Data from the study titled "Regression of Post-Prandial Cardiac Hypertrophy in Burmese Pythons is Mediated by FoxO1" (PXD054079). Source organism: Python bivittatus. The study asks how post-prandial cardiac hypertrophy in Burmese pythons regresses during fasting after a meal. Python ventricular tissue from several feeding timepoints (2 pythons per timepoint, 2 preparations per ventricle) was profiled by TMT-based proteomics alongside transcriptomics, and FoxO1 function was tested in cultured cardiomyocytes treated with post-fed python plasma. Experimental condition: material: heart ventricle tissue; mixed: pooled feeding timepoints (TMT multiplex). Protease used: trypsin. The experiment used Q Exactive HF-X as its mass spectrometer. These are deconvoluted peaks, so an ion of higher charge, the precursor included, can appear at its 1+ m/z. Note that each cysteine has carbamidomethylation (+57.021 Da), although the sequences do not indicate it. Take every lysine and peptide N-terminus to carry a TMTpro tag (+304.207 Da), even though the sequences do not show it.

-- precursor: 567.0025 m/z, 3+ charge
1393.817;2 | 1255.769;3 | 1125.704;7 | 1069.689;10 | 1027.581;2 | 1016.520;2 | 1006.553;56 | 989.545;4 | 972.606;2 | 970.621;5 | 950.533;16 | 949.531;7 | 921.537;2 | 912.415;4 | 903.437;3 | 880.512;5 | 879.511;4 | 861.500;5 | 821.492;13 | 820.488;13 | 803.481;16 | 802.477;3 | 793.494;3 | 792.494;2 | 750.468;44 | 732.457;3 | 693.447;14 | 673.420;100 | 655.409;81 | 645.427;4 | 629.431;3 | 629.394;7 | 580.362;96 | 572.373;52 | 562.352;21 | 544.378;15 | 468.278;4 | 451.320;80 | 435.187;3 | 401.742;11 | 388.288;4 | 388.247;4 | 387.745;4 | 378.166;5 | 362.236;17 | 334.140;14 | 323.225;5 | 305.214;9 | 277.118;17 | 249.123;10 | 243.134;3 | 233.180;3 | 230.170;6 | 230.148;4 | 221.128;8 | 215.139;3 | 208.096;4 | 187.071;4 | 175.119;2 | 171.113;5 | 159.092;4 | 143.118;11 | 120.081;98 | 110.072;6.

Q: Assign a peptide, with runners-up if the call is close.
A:
* GPITFEGLEK (prob. 0.99)

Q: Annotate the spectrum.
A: imm F = 120.081; int GL-CO = 143.118; int GL = 171.113; int EG = 187.071; int IT = 215.139; int TF-CO = 221.128; int LE = 243.134; int TF = 249.123; int FE = 277.118; whole tag = 305.214; int FEG = 334.140; b1 = 362.236; int TFE = 378.166; int TFEG = 435.187; y1 = 451.320; a3 = 544.378; y2-H2O = 562.352; b3 = 572.373; y2 = 580.362; a4 = 645.427; b4-H2O = 655.409; b4 = 673.420; y3 = 693.447; y4-H2O = 732.457; y4 = 750.468; a5 = 792.494; b5-H2O = 802.477; b5 = 820.488; b5 isotope = 821.492; y5-H2O = 861.500; y5 = 879.511; a6 = 921.537; b6 = 949.531; b7 = 1006.553

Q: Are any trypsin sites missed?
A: Zero.

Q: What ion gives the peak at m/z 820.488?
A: m/z 820.488, ion b5, the first 5 residues (GPITF), charge 1+.

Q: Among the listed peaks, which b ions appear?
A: b1, b3, b4, b5, b6 and b7.

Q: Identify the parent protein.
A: Plasminogen receptor (KT) (PLGRKT, A0A9F2N939), residues 126 to 135.